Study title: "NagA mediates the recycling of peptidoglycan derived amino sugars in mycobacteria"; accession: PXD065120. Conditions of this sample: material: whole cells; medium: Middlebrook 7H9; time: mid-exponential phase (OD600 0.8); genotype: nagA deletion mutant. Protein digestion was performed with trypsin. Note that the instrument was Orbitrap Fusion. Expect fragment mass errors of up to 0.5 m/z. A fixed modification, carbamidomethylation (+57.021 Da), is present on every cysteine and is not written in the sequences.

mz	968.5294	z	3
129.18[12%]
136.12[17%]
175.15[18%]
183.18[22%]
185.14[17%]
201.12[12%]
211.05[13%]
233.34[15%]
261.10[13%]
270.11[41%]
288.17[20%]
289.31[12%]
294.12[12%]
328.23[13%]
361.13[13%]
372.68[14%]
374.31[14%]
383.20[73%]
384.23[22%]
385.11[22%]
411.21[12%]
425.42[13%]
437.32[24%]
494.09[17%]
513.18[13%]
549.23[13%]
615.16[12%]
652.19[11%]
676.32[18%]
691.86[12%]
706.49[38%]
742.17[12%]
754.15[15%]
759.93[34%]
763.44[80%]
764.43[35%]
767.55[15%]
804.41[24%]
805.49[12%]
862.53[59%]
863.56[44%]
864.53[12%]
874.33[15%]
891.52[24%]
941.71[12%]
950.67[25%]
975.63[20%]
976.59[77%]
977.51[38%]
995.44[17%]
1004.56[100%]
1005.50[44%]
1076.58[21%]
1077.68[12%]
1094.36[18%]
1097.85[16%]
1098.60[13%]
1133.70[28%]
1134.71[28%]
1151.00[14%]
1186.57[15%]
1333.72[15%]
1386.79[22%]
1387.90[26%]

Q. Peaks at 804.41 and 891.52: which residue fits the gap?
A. Peak-to-peak difference 87.11; matches serine (S), residue mass 87.03.

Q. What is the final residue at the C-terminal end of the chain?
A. Arginine, i.e. R.

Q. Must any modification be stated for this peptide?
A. No, there is none to report.

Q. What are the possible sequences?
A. RVVSAYQSLPIGDPSAEGTLVGPLIHAR
Confidence in the match: very strong, 99%
Lower-ranked matches: nothing close

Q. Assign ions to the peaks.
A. y1 = 175.15; y3 = 383.20; y6 = 706.49; y7 = 763.44; y8 = 862.53; y9 = 975.63; y10 = 1076.58; y11 = 1133.70; y13 = 1333.72; y19^2+ = 950.67; b5 = 513.18; b6 = 676.32; b7 = 804.41; b8 = 891.52; b9 = 1004.56; b13 = 1386.79; y19-H2O^2+ = 941.71; a9 = 976.59; imm(Y) = 136.12; y3 iso1 = 384.23; y7 iso1 = 764.43; b7 iso1 = 805.49; b9 iso1 = 1005.50; y10 iso1 = 1077.68